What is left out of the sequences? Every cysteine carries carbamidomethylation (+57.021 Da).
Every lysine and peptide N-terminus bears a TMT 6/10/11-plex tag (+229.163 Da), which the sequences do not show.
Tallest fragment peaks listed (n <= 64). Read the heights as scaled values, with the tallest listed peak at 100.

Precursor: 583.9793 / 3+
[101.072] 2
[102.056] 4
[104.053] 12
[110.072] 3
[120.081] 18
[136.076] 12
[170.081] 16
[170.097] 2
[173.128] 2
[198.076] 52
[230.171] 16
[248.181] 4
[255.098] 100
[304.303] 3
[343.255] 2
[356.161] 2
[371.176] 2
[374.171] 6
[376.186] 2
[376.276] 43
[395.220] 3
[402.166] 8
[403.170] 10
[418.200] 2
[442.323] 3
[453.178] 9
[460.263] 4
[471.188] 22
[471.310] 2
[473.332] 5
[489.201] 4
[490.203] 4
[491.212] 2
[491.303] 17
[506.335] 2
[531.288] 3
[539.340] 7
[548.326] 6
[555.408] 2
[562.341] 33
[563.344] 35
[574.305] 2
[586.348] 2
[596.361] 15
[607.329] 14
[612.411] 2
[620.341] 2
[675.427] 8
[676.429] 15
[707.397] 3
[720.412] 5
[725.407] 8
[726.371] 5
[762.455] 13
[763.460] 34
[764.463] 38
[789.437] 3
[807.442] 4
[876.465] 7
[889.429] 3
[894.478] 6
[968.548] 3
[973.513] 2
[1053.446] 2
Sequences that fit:
1. TEFISSMEGYK: 0.99
Modifications: only the fixed ones
Mass error: +5.7 ppm
Backbone bonds with an ion: 9 of 10
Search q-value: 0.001
Source protein: Gamma-glutamyl hydrolase (Ggh, Q62867)
Protein positions: 224-234
Measured neutral mass: 1748.916 Da
Order not fixed by the main ion series: T1-E2
Ions assigned:
376.276 y1
120.081 immonium F
230.171 cleaved tag
596.361 y3
607.329 b3
136.076 immonium Y
104.053 immonium M
725.407 y4
876.465 b6-H2O
539.340 y2
894.478 b6
720.412 b4
102.056 immonium E
460.263 b2
807.442 b5
789.437 b5-H2O
707.397 y4-H2O

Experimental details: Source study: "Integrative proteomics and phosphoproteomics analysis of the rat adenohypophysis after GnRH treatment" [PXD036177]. The sample comes from Rattus norvegicus. Sample details: material: adenohypophysis; multiplexed conditions: negative control and GnRH (gonadorelin) treated. The protease here was trypsin. Acquisition details: instrument Q Exactive HF, fragmentation HCD.